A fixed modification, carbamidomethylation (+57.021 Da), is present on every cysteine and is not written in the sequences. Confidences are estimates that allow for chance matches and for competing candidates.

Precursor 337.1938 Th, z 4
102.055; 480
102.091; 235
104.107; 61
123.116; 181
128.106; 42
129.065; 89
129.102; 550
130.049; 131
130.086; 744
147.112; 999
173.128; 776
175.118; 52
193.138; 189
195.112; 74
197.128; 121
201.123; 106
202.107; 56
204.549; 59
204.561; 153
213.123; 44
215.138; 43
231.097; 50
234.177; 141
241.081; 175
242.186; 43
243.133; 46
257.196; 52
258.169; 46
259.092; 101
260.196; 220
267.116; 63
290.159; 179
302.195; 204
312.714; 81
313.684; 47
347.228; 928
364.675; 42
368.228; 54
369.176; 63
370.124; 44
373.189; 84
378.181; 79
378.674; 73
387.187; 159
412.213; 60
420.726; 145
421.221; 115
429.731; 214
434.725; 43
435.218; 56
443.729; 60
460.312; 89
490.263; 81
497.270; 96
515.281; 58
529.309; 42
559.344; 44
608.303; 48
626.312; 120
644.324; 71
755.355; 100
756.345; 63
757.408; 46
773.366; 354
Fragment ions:
147.112	y1 +K
260.196	y2 +L
347.228	y3 +S
460.312	y4 +I
257.196	b2 +KK
129.102	b2 2+
515.281	b4 +EE
644.324	b5 +E
773.366	b6 +E
387.187	b6 2+
443.729	b7 2+ +L
130.086	y1-NH3
242.186	y2-H2O
368.228	b3-H2O
497.270	b4-H2O
626.312	b5-H2O
755.355	b6-H2O
756.345	b6-NH3
378.181	b6-H2O 2+
378.674	b6-NH3 2+
434.725	b7-H2O 2+
435.218	b7-NH3 2+
173.128	int IS-CO
201.123	int IS
215.138	int EL-CO
231.097	int EE-CO
241.081	int EE-H2O
243.133	int EL
259.092	int EE
102.055	imm(E)
Proposed sequence: KKEEEELISLK - 99%
Molecular formula: C59H104N14O21; Precursor error: -2.9 ppm; Bond coverage: 8 of 10; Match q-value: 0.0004; Protein match: Troponin T, cardiac muscle (Tnnt2, P50752); Taxon: Mus musculus; Measured neutral mass: 1344.746 Da; Residues whose order the peaks leave open: none

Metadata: Organism(s): Mus musculus. The enzyme used for digestion was trypsin. The instrument was Q Exactive, and the fragmentation method was HCD.